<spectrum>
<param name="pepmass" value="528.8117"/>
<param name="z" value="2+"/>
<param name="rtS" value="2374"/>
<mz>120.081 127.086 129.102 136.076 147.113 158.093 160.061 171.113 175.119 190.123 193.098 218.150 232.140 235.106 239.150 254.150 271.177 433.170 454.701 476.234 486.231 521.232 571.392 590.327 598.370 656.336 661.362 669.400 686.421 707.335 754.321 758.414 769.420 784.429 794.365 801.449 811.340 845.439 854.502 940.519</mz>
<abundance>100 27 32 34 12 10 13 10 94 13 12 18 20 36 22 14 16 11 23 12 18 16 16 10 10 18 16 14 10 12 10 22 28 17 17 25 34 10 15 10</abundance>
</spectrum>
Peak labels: 175.119 = y1, 571.392 = y5, 686.421 = y6, 801.449 = y7, 486.231 = b4, 656.336 = b6, 769.420 = b7, 158.093 = y1-NH3, 271.177 = y2-NH3, 940.519 = y8-NH3, 239.150 = b2-NH3, 235.106 = b4-NH3 2+
Proposed peptide: VRDDVALLR - almost certain, 99%
Modifications: none | Molecular formula: C45H81N15O14 | Explained intensity: 36% | Bond coverage: 6 of 8 | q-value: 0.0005 | From protein: Uncharacterized protein (PTSG_12987, F2UPD9) | Location: 457-465 | Protein's organism: Salpingoeca rosetta | Stretches of unproven order: V1-R2, V5-A6

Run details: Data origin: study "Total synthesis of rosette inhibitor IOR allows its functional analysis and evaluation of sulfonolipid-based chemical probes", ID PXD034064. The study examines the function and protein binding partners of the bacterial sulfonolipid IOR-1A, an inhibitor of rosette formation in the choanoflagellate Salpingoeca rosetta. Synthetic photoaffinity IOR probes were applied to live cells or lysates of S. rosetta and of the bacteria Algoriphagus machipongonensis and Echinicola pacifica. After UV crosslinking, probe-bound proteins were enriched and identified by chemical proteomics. The protease here was trypsin.